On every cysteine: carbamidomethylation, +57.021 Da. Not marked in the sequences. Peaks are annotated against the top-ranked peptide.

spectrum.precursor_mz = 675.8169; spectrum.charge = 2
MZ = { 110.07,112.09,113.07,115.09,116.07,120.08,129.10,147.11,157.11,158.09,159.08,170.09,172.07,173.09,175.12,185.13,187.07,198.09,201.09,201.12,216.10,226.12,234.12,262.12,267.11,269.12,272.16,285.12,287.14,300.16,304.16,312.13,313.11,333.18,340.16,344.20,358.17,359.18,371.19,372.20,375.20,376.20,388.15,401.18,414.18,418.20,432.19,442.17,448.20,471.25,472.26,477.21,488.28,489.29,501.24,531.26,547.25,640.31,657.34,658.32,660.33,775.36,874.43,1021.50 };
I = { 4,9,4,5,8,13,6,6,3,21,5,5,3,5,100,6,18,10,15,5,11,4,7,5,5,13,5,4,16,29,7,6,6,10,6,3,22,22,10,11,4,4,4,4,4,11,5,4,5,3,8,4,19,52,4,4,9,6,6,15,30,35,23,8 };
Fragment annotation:
m/z 175.12: y1
m/z 775.36: y6
m/z 660.33: y5
m/z 874.43: y7
m/z 158.09: y1-NH3
m/z 287.14: y2-NH3
m/z 120.08: Imm-F
m/z 418.20: y3
m/z 216.10: b3
m/z 198.09: b3-H2O
m/z 112.09: Imm-R-NH3
m/z 547.25: y4
m/z 1021.50: y8
m/z 304.16: y2
m/z 234.12: internal-NF-CO
m/z 313.11: b4-NH3
m/z 312.13: b4-H2O
m/z 159.08: internal-GT
m/z 262.12: internal-NF
m/z 401.18: y3-NH3
m/z 477.21: b5
m/z 157.11: y1-H2O
Likeliest peptide: GGTNFVDIENER
Confidence: confident
PTMs: none | Molecular formula: C56H87N17O22 | Explained intensity: 47% | Bonds covered: 9 of 11 | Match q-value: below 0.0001 | Measured neutral mass: 1349.619 Da | Stretches of unproven order: G1-T3

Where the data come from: The specimen is from Staphylococcus aureus. For digestion, trypsin was used. The peptides were measured on Q Exactive HF.